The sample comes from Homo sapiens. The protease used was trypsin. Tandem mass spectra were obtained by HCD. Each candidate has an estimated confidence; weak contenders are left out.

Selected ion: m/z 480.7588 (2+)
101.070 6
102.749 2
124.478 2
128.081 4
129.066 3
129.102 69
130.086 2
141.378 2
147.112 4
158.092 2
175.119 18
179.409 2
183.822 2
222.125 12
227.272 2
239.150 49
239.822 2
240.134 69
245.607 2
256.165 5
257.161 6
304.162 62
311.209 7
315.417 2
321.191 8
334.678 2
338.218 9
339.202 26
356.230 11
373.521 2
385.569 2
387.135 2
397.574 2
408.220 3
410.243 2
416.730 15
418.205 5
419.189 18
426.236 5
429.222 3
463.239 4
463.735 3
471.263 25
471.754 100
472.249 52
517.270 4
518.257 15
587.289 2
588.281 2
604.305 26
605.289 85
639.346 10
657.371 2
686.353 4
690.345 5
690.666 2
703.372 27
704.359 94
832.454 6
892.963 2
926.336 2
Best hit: QKVSVN(+0.98)ER
Posterior probability: 99%
Other candidates: none found
Modified residues: deamidation on N6
Elemental formula: C39H69N13O15
Monoisotopic mass: 959.5036 Da
Precursor mass error: -0.6 ppm
Matched intensity: 72%
Source protein: Haptoglobin (HP, P00738)
Taxon: Homo sapiens
Neutral mass: 959.503 Da
Peak annotations:
101.070 6 a1
102.749 2 n/a
124.478 2 n/a
128.081 4 n/a
129.066 3 n/a
129.102 69 n/a
130.086 2 n/a
141.378 2 n/a
147.112 4 n/a
158.092 2 y1-NH3
175.119 18 y1
179.409 2 n/a
183.822 2 n/a
222.125 12 n/a
227.272 2 n/a
239.150 49 b2-H2O
239.822 2 n/a
240.134 69 b2-NH3
245.607 2 n/a
256.165 5 n/a
257.161 6 b2
304.162 62 y2
311.209 7 n/a
315.417 2 n/a
321.191 8 n/a
334.678 2 n/a
338.218 9 b3-H2O
339.202 26 b3-NH3
356.230 11 b3
373.521 2 n/a
385.569 2 n/a
387.135 2 n/a
397.574 2 n/a
408.220 3 y7-NH3²⁺
410.243 2 n/a
416.730 15 y7²⁺
418.205 5 n/a
419.189 18 y3
426.236 5 b4-NH3
429.222 3 n/a
463.239 4 n/a
463.735 3 n/a
471.263 25 n/a
471.754 100 parent-H2O²⁺
472.249 52 parent-NH3²⁺
517.270 4 n/a
518.257 15 y4
587.289 2 n/a
588.281 2 n/a
604.305 26 n/a
605.289 85 y5
639.346 10 b6-H2O
657.371 2 n/a
686.353 4 y6-H2O
690.345 5 n/a
690.666 2 n/a
703.372 27 n/a
704.359 94 y6
832.454 6 y7
892.963 2 n/a
926.336 2 n/a